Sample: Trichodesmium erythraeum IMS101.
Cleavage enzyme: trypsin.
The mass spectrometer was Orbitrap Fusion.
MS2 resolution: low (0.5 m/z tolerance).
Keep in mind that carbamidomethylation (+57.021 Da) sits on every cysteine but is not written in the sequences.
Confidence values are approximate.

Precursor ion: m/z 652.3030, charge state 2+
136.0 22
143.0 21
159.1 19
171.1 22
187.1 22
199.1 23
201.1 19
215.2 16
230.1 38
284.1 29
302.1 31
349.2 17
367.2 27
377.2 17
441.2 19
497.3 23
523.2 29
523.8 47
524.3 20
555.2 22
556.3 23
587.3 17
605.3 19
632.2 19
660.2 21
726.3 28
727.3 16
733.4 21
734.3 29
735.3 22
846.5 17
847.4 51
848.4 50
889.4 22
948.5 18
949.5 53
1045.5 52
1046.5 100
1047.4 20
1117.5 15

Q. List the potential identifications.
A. {"VSDLYDMIHPN": 0.99}

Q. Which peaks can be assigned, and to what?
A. immonium Y (136.0) | a2 (159.1) | b2 (187.1) | y2 (230.1) | b3-H2O (284.1) | b3 (302.1) | y3-H2O (349.2) | y3 (367.2) | y6 (726.3) | y6 13C (727.3) | y7 (889.4) | a9 (1046.5) | y9 (1117.5)

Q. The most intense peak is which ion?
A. Identity of m/z 1046.5: a9 - the first 9 residues (VSDLYDMIH), charge 1+, minus CO.